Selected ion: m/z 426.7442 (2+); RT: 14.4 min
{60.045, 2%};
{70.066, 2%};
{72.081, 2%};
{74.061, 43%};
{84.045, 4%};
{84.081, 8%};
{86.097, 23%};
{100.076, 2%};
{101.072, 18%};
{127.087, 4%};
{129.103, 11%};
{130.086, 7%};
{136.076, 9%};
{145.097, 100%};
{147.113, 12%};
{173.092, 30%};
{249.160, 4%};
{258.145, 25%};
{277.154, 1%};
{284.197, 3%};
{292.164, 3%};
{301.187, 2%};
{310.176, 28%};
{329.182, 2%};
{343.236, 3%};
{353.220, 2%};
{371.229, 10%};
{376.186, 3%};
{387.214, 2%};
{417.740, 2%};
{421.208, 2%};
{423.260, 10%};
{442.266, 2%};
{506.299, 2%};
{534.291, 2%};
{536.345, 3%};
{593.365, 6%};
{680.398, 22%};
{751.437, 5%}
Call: TASGLLYK
Est. probability: 0.99
Runners-up: -
Theoretical neutral mass: 851.4753 Da
Precursor error: -1.7 ppm
Share of listed intensity explained: 88%
Bonds covered: 7 of 7
Neutral mass: 851.474 Da
Order not shown by the fragments: none
Ions assigned: 145.10 [a2]; 74.06 [a1]; 173.09 [b2]; 310.18 [y2]; 258.15 [internal SGL]; 86.10 [immonium L/I]; 680.40 [y6]; 147.11 [y1]; 129.10 [y1-H2O]; 423.26 [y3]; 371.23 [internal SGLL]; 136.08 [immonium Y]; 84.08 [immonium K-NH3]; 130.09 [y1-NH3]; 593.37 [y5]; 751.44 [y7]; 249.16 [internal LY-CO]; 292.16 [y2-H2O]; 284.20 [internal GLL]; 536.35 [y4]; 60.05 [immonium S]; 329.18 [internal ASGL]; 417.74 [precursor-H2O++]; 277.15 [internal LY]

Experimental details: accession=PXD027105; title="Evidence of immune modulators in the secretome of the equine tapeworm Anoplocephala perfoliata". Sample details: organism: Anoplocephala perfoliata; material: excretory-secretory products (culture supernatant of adult worms); medium: supplemented DMEM; time: 5 h in vitro maintenance. Enzyme used for proteolysis: trypsin. Acquisition instrument: Q Exactive HF.